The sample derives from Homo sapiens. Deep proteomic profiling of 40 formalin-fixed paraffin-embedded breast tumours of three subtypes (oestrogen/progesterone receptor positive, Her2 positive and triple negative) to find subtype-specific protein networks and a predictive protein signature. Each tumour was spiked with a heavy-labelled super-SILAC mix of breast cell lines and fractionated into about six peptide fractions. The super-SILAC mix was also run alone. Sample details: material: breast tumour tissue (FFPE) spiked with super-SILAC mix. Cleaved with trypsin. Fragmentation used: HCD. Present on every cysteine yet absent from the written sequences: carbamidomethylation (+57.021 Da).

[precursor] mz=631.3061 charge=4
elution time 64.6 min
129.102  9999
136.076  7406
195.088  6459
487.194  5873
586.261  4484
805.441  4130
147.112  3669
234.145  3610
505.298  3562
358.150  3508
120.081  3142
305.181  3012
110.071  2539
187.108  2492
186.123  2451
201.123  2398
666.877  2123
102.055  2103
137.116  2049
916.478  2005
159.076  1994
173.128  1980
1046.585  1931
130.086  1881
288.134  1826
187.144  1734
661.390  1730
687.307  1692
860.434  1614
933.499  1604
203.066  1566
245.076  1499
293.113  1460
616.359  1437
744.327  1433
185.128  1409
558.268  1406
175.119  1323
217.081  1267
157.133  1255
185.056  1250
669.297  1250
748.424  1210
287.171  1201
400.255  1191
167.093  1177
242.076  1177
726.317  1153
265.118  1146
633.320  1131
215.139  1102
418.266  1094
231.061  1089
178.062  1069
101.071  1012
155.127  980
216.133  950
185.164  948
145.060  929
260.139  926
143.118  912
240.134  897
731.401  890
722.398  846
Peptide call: GHYEVTGSDDETGKLQGSGVSLASK (confidence 99%)
Chemical formula: C105H168N30O42
Precursor error: +0.8 ppm
Protein: Neuroblast differentiation-associated protein AHNAK (AHNAK, Q09666)
Position in protein: 5834-5858
Precursor neutral mass: 2521.195 Da
Order taken from the database: G1-H2, S8-D10, G13-K14, G19-V20
Identified fragments: 101.07 -> Imm-Q; 102.06 -> Imm-E; 110.07 -> Imm-H; 129.10 -> y1-H2O; 130.09 -> y1-NH3; 136.08 -> Imm-Y; 145.06 -> internal GS; 147.11 -> y1; 157.13 -> internal LA-CO; 159.08 -> internal TG; 167.09 -> a2; 185.06 -> internal SD-H2O; 185.13 -> internal LA; 186.12 -> internal GK; 187.11 -> internal VS; 195.09 -> b2; 201.12 -> y4-NH3++; 203.07 -> internal SD; 216.13 -> y2-H2O; 217.08 -> internal DE-CO; 231.06 -> internal DD; 234.15 -> y2; 245.08 -> internal DE; 265.12 -> internal YE-CO; 287.17 -> y3-H2O; 293.11 -> internal YE; 305.18 -> y3; 358.15 -> b3; 400.26 -> y4-H2O; 418.27 -> y4; 487.19 -> b4; 505.30 -> y5; 558.27 -> a5; 586.26 -> b5; 616.36 -> y13++; 661.39 -> y7; 666.88 -> y14++; 669.30 -> b6-H2O; 687.31 -> b6; 722.40 -> y15-H2O++; 726.32 -> b7-H2O; 731.40 -> y15++; 744.33 -> b7; 748.42 -> y8; 805.44 -> y9; 916.48 -> y10-NH3; 933.50 -> y10; 1046.59 -> y11